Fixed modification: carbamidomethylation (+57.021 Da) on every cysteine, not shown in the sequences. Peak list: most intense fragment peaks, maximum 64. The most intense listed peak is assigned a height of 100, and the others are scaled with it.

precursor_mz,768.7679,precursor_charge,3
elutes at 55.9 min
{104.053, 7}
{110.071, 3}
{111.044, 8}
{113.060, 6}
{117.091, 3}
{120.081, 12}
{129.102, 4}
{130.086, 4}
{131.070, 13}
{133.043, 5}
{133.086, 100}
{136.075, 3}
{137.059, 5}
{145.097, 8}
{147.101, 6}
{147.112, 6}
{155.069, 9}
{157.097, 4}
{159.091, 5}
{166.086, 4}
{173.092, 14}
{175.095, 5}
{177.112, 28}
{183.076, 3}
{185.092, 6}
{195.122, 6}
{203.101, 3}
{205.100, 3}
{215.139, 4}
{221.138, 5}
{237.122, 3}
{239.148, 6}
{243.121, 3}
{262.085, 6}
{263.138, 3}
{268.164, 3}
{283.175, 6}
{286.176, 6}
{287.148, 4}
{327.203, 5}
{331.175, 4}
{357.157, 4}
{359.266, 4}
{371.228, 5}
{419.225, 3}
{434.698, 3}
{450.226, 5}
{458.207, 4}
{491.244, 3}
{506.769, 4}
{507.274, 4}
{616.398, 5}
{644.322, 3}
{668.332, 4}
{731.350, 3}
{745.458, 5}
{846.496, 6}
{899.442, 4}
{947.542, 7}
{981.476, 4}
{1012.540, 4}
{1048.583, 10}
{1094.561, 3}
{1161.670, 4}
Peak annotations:
  129.102 y1-H2O
  130.086 y1-NH3
  145.097 a2
  147.112 y1
  173.092 b2
  268.164 b3-H2O
  286.176 b3
  359.266 y3
  371.228 internal-ASVL
  616.398 y6
  644.322 b7
  731.350 b8
  745.458 y7
  846.496 y8
  899.442 b10-H2O
  947.542 y9
  1012.540 b11-H2O
  1048.583 y10
  1161.670 y11
Putative IDs:
1. TALTDAASVSLLLTTTEASVLVK: 99%
Calculated mass: 2303.2836 Da
Precursor error: -0.7 ppm
Matched intensity: 24%
Cleavages seen: 12 of 22
Neutral mass: 2303.282 Da
Stretches of unproven order: T1-A2, T4-A7, V9-L12, A18-V20, L21-V22

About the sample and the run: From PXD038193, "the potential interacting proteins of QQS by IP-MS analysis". The sample material stems from Arabidopsis thaliana. Experimental condition: material: anthers; time: flower stage 12-15; genotype: QQS overexpression (35S:QQS-Flag); extract: anti-FLAG immunoprecipitation. Digestion protease: trypsin. Data were collected with HCD fragmentation on LTQ.